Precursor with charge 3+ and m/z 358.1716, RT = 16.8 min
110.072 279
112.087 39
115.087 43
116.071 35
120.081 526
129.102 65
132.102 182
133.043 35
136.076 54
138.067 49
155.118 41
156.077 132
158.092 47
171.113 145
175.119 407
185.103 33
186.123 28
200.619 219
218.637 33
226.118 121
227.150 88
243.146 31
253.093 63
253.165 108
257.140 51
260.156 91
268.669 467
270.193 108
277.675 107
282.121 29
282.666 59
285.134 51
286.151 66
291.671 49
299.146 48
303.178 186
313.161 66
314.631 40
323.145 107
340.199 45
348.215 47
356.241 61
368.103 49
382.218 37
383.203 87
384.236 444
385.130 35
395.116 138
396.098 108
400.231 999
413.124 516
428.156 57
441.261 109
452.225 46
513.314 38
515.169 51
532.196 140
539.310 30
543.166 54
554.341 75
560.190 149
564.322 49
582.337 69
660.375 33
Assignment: C(cam)DHFIPQR
Conf.: 0.99
Elemental formula: C46H69N15O13S
Theoretical neutral mass: 1071.4920 Da
Matched intensity: 54%
Cleavages seen: 5 of 7
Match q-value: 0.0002
Measured neutral mass: 1071.493 Da
Assigned peaks: 110.072 [imm H], 112.087 [imm R-NH3], 120.081 [imm F], 133.043 [a1], 158.092 [y1-NH3], 175.119 [y1], 200.619 [y3(2+)], 226.118 [internal PQ], 253.093 [internal DH], 257.140 [internal HF-CO], 285.134 [internal HF], 286.151 [y2-NH3], 303.178 [y2], 382.218 [y3-H2O], 383.203 [y3-NH3], 385.130 [a3], 395.116 [b3-H2O], 400.231 [y3], 413.124 [b3], 513.314 [y4], 532.196 [a4], 560.190 [b4]

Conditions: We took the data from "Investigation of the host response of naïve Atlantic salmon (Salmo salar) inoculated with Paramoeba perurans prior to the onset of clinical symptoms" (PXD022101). Origin (species): Salmo salar. Cleavage enzyme: trypsin. Instrument: Q Exactive (fragmentation by HCD).